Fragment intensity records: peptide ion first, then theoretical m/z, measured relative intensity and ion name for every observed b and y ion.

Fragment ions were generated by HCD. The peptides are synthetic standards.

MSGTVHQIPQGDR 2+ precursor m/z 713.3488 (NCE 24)
175.119	12	y1
219.080	1	b2
347.167	2	y3
377.149	8	b4
475.226	2	y4
475.744	30	y8++
476.217	8	b5
525.278	9	y9++
572.279	100	y5
575.802	5	y10++
604.313	22	y11++
613.276	22	b6
647.829	14	y12++
685.363	29	y6
741.335	29	b7
813.421	34	y7
854.419	68	b8
950.480	49	y8
951.472	20	b9
1049.549	7	y9
1251.579	9	b12

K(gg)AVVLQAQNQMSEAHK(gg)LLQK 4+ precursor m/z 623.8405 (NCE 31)
147.113	15	y1
256.663	3	b4++
275.171	15	y2
313.205	15	b5++
314.182	9	b2
377.235	22	b6++
388.255	11	y3
412.753	12	b7++
413.251	45	b3
440.772	3	y6++
476.290	6	y7++
476.782	4	b8++
501.340	10	y4
512.319	100	b4
533.804	2	b9++
540.812	3	y8++
556.954	2	y13+++
584.328	22	y9++
597.833	3	b10++
625.403	83	b5
649.848	49	y10++
713.877	21	y11++
743.477	10	y5
753.462	32	b6
770.899	90	y12++
771.391	77	b13++
824.499	16	b7
834.928	24	y13++
870.446	60	y14++
880.536	10	y6
934.476	7	y15++
951.573	10	y7
952.557	6	b8
991.018	3	y16++
1080.616	5	y8
1167.648	12	y9
1298.688	6	y10

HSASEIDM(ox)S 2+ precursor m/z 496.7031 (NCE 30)
106.050	19	y1
225.098	20	b2
253.085	25	y2
296.135	9	b3
313.151	13	b6++
368.112	17	y3
370.664	8	b7++
383.167	9	b4
512.210	59	b5
625.294	48	b6
740.321	100	b7

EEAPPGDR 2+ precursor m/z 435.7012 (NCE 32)
175.119	24	y1
222.614	11	y4++
259.092	15	b2
271.140	100	y5++
347.167	10	y3
444.220	100	y4
541.273	71	y5
612.310	37	y6
741.353	2	y7

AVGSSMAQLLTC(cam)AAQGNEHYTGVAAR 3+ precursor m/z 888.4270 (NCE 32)
171.113	72	b2
175.119	53	y1
228.134	29	b3
246.156	18	y2
315.166	13	b4
317.193	47	y3
402.198	6	b5
416.262	15	y4
437.730	10	y8++
473.283	38	y5
502.251	6	y9++
533.239	11	b6
559.273	7	y10++
574.331	53	y6
587.784	19	y11++
604.276	7	b7
651.813	14	y12++
687.331	32	y13++
722.850	29	y14++
732.334	13	b8
737.394	70	y7
802.865	44	y15++
853.389	100	y16++
874.453	60	y8
909.931	80	y17++
966.473	57	y18++
1003.496	21	y9
1030.503	27	y19++
1066.021	26	y20++
1117.538	22	y10
1131.541	11	y21++
1174.560	75	y11
1175.057	6	y22++
1247.084	24	y24++
1302.619	49	y12
1373.656	45	y13
1444.693	23	y14
1604.723	21	y15
1705.771	30	y16
1818.855	9	y17

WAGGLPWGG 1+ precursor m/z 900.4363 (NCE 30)
258.124	3	b2
319.140	17	y3
372.167	9	b4
416.193	100	y4
485.251	10	b5
529.277	4	y5
582.303	3	b6
768.383	2	b7
825.404	1	b8

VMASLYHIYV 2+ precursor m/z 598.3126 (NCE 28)
118.086	9	y1
231.116	71	b2
281.150	18	y2
302.153	13	b3
531.293	20	y4
694.356	18	y5
802.392	11	b7
807.440	8	y6
894.472	30	y7
915.476	16	b8
965.509	100	y8
1078.539	6	b9
1096.550	25	y9

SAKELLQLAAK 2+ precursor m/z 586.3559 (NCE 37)
147.113	69	y1
159.076	27	b2
218.150	76	y2
287.171	18	b3
289.187	70	y3
321.695	5	b6++
385.724	17	b7++
402.271	64	y4
416.214	67	b4
442.266	8	b8++
507.321	46	y9++
513.303	25	b10++
529.298	30	b5
530.330	39	y5
542.840	8	y10++
642.382	25	b6
643.414	72	y6
756.498	86	y7
770.441	26	b7
883.525	7	b8
885.540	100	y8
954.562	2	b9
1013.635	18	y9
1025.599	1	b10

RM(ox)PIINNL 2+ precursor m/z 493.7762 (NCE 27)
132.102	26	y1
246.145	24	y2
257.644	26	b4++
304.144	18	b2
314.186	12	b5++
360.188	8	y3
371.207	8	b6++
428.229	23	b7++
514.281	99	b4
627.365	100	b5
683.409	3	y6
741.408	71	b6
855.451	39	b7

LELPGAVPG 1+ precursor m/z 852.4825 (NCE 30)
173.092	37	y2
243.134	71	b2
272.160	24	y3
343.198	6	y4
356.218	29	b3
453.271	4	b4
497.272	71	y6
581.329	88	b6
610.356	12	y7
680.398	100	b7

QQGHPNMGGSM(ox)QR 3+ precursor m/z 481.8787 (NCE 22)
257.124	7	b2
269.126	14	y4++
297.637	11	y5++
303.178	11	y2
326.148	18	y6++
331.654	4	b6++
391.668	7	y7++
397.174	7	b7++
450.213	18	y3
451.205	14	b4
497.216	100	y9++
497.712	46	b10++
537.245	18	y4
594.266	86	y5
651.288	93	y6
658.285	14	y12++
782.328	18	y7
896.371	7	y8